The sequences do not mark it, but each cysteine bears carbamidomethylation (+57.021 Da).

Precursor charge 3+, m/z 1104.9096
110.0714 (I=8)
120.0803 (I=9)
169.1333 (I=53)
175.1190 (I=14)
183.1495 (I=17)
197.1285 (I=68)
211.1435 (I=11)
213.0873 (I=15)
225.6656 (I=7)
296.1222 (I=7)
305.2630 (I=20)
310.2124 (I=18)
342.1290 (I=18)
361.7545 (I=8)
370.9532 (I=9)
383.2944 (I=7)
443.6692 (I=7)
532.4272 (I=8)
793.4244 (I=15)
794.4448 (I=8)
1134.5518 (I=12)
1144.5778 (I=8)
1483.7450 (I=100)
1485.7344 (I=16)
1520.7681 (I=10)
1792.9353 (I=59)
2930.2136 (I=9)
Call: VPHLAFQPDELSSVPVLPIEEINSSYYLR (probable, 90%)
Mods: none; Formula: C153H234N36O46; Calculated monoisotopic mass: 3311.7078 Da; Matched intensity: 80%; Bond coverage: 7 of 28; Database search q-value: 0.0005; Protein match: Homoserine dehydrogenase (thrA, Q0K9F8); Location: 329-357; Taxon: Cupriavidus necator; Precursor neutral mass: 3311.707 Da
Identified fragments:
ion	m/z
immonium H	110.07
immonium F	120.08
a2	169.13
y1	175.12
internal LP-CO	183.15
b2	197.13
internal LP	211.14
internal PD	213.09
internal PVL	310.21
internal PDE	342.13
b7	793.42
b10	1134.55
y9	1144.58
y12	1483.75
b14	1520.77
y15	1792.94

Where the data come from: Derived from Cupriavidus necator H16. Recorded for this sample: strain: Re2058/pCB113 (derived from H16); material: promoter pull-down eluate from crude protein extract; medium: mineral salts medium with canola oil and urea; treatment: promoter DNA pull-down. The protease used was trypsin. Instrument: Q Exactive HF. Processing: isotope clusters collapsed and converted to charge 1; other peaks left as measured.